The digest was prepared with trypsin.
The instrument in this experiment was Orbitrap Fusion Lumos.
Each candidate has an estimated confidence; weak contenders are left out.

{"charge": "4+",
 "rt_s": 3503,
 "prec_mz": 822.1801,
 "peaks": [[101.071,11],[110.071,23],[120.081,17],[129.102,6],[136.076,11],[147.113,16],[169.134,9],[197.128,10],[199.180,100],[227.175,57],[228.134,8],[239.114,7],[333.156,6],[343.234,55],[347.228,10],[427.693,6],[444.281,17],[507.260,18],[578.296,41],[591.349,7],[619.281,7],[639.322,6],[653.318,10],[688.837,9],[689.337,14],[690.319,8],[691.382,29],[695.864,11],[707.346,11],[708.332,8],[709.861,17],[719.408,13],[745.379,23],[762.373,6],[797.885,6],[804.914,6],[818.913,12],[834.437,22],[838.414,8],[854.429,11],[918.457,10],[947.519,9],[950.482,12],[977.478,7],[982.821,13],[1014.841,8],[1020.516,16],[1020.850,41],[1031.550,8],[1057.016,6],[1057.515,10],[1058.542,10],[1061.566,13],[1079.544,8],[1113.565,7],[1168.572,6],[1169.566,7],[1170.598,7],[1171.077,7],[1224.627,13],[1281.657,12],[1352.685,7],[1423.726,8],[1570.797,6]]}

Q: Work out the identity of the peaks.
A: a2 (199.18), b2 (227.18), y3 (343.23), y27+++ isotope (1020.85), immonium H (110.07), y7 (834.44), y4 (444.28), immonium F (120.08), y27+++ (1020.52), y1 (147.11), y6 (719.41), y10 (1224.63), y9 (1061.57), y26+++ (982.82), immonium Y (136.08), immonium Q (101.07), internal PV (197.13), internal PV-CO (169.13), y8 (947.52), b19++ (1031.55), y12 (1423.73), internal LN (228.13), y11 (1352.69), y5 (591.35), y13 (1570.80), y1-H2O (129.10)

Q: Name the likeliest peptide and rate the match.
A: LLLNNDNLLREGAAHAFAQYNLDQFTPVK
Confidence: confident

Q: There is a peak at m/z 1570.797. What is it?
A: The peak at m/z 1570.797 is assigned to y13, which represents the last 13 residues (FAQYNLDQFTPVK), charge 1+.

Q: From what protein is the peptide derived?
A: F-actin-capping protein subunit alpha-2 (CAPZA2, P47755), residues 38 to 66.